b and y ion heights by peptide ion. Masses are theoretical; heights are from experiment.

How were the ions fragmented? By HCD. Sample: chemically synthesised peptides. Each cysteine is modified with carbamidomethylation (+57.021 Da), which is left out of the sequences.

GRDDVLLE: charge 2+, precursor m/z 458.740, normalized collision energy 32
148.060	390	y1
261.145	190	y2
329.157	20	b3
444.184	300	b4
543.252	549	b5
656.336	999	b6
769.420	200	b7

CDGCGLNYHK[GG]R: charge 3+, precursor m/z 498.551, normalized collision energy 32
175.119	490	y1
276.065	270	b2
277.662	170	y3^2+
333.086	250	b3
359.193	160	y4^2+
416.215	360	y5^2+
417.257	759	y2
472.757	460	y6^2+
501.267	999	y7^2+
554.316	919	y3
581.283	440	y8^2+
609.793	999	y9^2+
667.307	679	y10^2+
717.379	609	y4
831.422	839	y5
1001.528	400	y7

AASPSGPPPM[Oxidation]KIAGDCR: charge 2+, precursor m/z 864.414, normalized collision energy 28
230.114	45	b3
335.150	999	y2
471.220	45	b6
507.198	91	y4
532.255	45	y9^2+
578.235	136	y5
580.781	91	y10^2+
629.308	454	y11^2+
657.818	182	y12^2+
691.319	91	y6
749.861	818	y14^2+
793.377	272	y15^2+
819.414	91	y7
1063.502	91	y9
1160.555	136	y10
1257.608	136	y11
1393.678	182	b15
1401.661	45	y13

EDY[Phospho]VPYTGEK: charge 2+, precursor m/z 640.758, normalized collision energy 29
147.113	20	y1
245.077	30	b2
333.177	70	y3
347.674	20	y6^2+
434.225	120	y4
488.106	110	b3
587.175	20	b4
597.288	50	y5
694.341	999	y6
793.409	80	y7
1036.439	50	y8
1151.466	20	y9

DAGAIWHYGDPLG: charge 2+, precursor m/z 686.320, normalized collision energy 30
187.071	310	b2
189.123	80	y2
244.093	789	b3
286.176	579	y3
315.130	719	b4
401.203	50	y4
428.214	150	b5
458.225	10	y5
543.736	50	b10^2+
592.262	120	b11^2+
614.293	60	b6
621.288	70	y6
751.352	90	b7
758.347	170	y7
914.416	80	b8
944.426	330	y8
971.437	70	b9
1057.510	220	y9
1086.464	999	b10
1128.547	20	y10
1183.517	190	b11
1185.569	110	y11

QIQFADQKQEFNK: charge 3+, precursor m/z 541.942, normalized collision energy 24
242.150	128	b2
261.156	51	y2
397.214	51	y6^2+
408.224	51	y3
461.243	307	y7^2+
518.757	256	y8^2+
537.267	51	y4
554.275	589	y9^2+
627.809	999	y10^2+
665.325	102	y5
691.839	563	y11^2+
748.381	77	y12^2+

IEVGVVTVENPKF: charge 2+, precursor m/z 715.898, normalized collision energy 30
243.134	999	b2
294.181	60	y2
342.202	130	b3
367.198	60	y6^2+
391.234	260	y3
399.224	270	b4
467.256	20	y8^2+
498.292	110	b5
505.277	130	y4
597.361	30	b6
634.320	180	y5
659.356	30	y12^2+
698.408	20	b7
733.388	140	y6
834.436	539	y7
933.504	619	y8
1032.572	120	y9
1089.594	490	y10
1188.662	390	y11
1317.705	60	y12

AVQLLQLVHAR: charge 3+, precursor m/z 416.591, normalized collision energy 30
171.113	470	b2
175.119	220	y1
192.111	140	y3^2+
241.645	70	y4^2+
246.156	280	y2
298.187	100	y5^2+
299.171	220	b3
362.217	200	y6^2+
383.215	909	y3
412.255	30	b4
418.759	410	y7^2+
475.301	210	y8^2+
482.283	779	y4
539.330	70	y9^2+
595.367	999	y5
723.426	869	y6
836.510	649	y7
949.594	70	y8

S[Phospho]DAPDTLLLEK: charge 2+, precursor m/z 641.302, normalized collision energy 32
147.113	100	y1
276.155	80	y2
283.033	240	b2
354.070	200	b3
389.239	130	y3
464.771	549	y8^2+
500.290	50	y9^2+
502.324	110	y4
615.408	50	y5
716.455	150	y6
831.482	200	y7
928.535	999	y8
999.572	50	y9
1114.599	10	y10

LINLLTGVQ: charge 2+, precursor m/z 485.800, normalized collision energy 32
147.076	999	y1
227.175	120	b2
246.145	80	y2
303.166	40	y3
341.218	360	b3
404.214	80	y4
454.302	150	b4
725.456	40	b7

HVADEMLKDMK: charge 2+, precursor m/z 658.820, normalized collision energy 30
147.113	240	y1
237.135	849	b2
278.153	340	y2
308.172	40	b3
393.180	120	y3
423.199	40	b4
520.247	220	b9^2+
521.275	30	y4
552.241	40	b5
585.768	40	b10^2+
590.291	30	y10^2+
634.359	30	y5
683.282	90	b6
796.366	140	b7
894.442	90	y7
924.461	30	b8
1009.469	80	y8
1039.488	150	b9
1080.506	999	y9
1170.528	40	b10
1179.575	220	y10

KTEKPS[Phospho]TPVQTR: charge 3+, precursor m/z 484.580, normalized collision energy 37
175.119	233	y1
276.167	96	y2
300.677	192	y5^2+
359.193	96	b3
404.225	397	y3
483.226	55	y8^2+
487.287	82	b4
503.294	315	y4
547.274	55	y9^2+
600.346	999	y5
662.319	55	y11^2+
701.394	110	y6

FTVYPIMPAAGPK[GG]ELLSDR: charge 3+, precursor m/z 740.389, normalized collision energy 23
249.123	110	b2
348.192	100	b3
377.178	10	y3
511.255	120	b4
536.293	30	y8^2+
564.804	30	y9^2+
600.323	20	y10^2+
684.367	180	y12^2+
721.392	10	b6
749.888	80	y13^2+
806.430	30	y14^2+
852.432	20	b7
854.956	999	y15^2+
936.488	350	y16^2+
986.022	130	y17^2+
1036.546	10	y18^2+
1128.601	30	y9
1367.728	50	y12

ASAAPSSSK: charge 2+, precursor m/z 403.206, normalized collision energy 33
147.113	100	y1
159.076	270	b2
230.114	100	b3
234.145	90	y2
253.134	190	y5^2+
288.653	20	y6^2+
301.151	20	b4
321.177	180	y3
408.209	180	y4
505.262	999	y5
576.299	330	y6
647.336	250	y7
734.368	100	y8